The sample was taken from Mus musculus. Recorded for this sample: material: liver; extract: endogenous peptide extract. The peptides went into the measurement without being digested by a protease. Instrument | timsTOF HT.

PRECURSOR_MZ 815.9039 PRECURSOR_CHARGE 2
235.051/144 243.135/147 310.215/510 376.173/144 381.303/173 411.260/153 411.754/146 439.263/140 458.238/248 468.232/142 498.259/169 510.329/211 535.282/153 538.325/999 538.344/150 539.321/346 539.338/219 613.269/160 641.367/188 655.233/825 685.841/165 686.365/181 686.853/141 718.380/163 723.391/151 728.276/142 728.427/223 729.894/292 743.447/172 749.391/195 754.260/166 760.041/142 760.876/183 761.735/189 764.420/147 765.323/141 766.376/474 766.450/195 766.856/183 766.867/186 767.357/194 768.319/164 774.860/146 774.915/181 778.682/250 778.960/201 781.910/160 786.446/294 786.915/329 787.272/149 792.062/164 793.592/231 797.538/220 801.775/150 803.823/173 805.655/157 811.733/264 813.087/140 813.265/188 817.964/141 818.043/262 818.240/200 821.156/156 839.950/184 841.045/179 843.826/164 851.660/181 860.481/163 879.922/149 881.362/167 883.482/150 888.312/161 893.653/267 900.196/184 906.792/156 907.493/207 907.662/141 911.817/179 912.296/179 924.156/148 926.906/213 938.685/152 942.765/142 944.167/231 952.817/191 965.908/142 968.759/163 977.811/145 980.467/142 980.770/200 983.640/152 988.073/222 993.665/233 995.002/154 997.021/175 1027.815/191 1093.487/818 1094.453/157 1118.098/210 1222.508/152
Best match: VPIVEPEVLPDGDHD
Match confidence: secure, 99%
Next best: none
Mods: none
Chemical formula: C72H111N17O26
Bond coverage: 8 of 14
From protein: Fructose-bisphosphate aldolase B (Aldob, Q91Y97)
Protein positions: 184-198
Observed mass: 1629.793 Da
Assignments: 310.215 [b3], 510.329 [a5], 538.325 [b5], 655.233 [y6], 749.391 [b14^2+], 764.420 [b7], 766.376 [y14^2+], 768.319 [y7], 1093.487 [y10], 1222.508 [y11]